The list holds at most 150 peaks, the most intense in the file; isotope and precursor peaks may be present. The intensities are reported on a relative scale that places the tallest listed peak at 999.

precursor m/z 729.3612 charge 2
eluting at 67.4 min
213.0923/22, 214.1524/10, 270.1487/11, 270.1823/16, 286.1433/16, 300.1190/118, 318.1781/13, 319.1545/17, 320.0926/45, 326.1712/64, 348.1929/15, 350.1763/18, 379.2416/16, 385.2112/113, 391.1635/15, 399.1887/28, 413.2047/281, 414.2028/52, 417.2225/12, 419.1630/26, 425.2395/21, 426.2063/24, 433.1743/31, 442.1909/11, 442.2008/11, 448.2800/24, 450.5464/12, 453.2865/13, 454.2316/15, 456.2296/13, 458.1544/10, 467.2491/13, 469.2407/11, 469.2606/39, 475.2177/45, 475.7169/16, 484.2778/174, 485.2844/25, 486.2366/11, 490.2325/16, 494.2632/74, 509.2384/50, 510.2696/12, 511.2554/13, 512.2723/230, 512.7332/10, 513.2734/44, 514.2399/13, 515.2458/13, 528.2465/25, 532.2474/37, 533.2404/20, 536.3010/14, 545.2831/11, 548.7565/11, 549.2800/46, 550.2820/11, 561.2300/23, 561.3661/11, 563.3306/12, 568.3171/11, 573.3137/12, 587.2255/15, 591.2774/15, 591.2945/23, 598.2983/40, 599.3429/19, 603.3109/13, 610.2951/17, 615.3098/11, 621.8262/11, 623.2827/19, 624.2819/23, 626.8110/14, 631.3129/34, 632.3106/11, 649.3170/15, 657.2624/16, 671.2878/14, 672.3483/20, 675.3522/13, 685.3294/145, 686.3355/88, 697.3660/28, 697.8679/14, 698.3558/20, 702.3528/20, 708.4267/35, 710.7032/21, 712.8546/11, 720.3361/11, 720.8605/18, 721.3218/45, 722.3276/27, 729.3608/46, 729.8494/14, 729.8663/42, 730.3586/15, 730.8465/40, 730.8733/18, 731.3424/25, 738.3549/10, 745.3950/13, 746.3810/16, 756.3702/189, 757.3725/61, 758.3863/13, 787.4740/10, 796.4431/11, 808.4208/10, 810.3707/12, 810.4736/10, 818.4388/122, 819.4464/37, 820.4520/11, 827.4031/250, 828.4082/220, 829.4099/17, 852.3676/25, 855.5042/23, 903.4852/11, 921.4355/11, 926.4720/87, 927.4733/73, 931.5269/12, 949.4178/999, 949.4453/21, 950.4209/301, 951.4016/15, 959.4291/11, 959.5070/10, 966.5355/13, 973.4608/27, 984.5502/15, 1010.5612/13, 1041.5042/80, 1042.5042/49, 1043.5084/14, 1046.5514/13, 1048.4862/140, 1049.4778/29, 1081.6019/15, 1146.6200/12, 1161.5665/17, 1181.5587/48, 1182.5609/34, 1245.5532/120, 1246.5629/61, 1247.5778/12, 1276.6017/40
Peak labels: [(469.26, "y3+ +FFR"), (598.30, "y4+ +E"), (685.33, "y5+ +S"), (756.37, "y6+ +A"), (827.40, "y7+ +A"), (414.20, "y7++"), (926.47, "y8+ +V"), (1041.50, "y9+ +D"), (1245.55, "y11+ +GM(+15.99)"), (623.28, "y11++"), (270.18, "b3+ +VIG"), (417.22, "b4+ +M(+15.99)"), (532.25, "b5+ +D"), (631.31, "b6+ +V"), (702.35, "b7+ +A"), (738.35, "y6-H2O+"), (810.37, "y7-NH3+"), (512.73, "y9-NH3++"), (1181.56, "y11-CH4SO+"), (514.24, "b5-H2O+"), (729.36, "parent++"), (320.09, "internal GM(+15.99)D"), (419.16, "internal GM(+15.99)DV"), (433.17, "internal IGM(+15.99)D"), (632.31, "b6+ M+1"), (686.34, "y5+ M+1"), (729.87, "parent++ M+1"), (757.37, "y6+ M+1"), (828.41, "y7+ M+1"), (829.41, "y7+ M+2"), (927.47, "y8+ M+1"), (1042.50, "y9+ M+1"), (1043.51, "y9+ M+2"), (1182.56, "y11-CH4SO+ M+1"), (1246.56, "y11+ M+1")]
Ranked matches:
#1 VIGM(+15.99)DVAASEFFR | 99%
Chemical formula: C65H100N16O20S
Theoretical neutral mass: 1456.7021 Da
Mass error: +4.0 ppm
Intensity explained: 31%
Protein: Alpha-enolase (ENO1, P06733)
Protein positions: 241-253
Precursor neutral mass: 1456.708 Da
Peptide ends: one end was not made by the enzyme
Residues the ladder does not order: V1-I2, F11-R13

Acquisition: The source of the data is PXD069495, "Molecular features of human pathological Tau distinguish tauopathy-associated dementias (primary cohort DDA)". Material from Homo sapiens was analysed. Recorded for this sample: material: cerebral cortex; clinical group: Alzheimer disease; extract: sarkosyl-insoluble fraction. Peptides were generated by digestion with trypsin. Acquisition instrument: timsTOF Pro.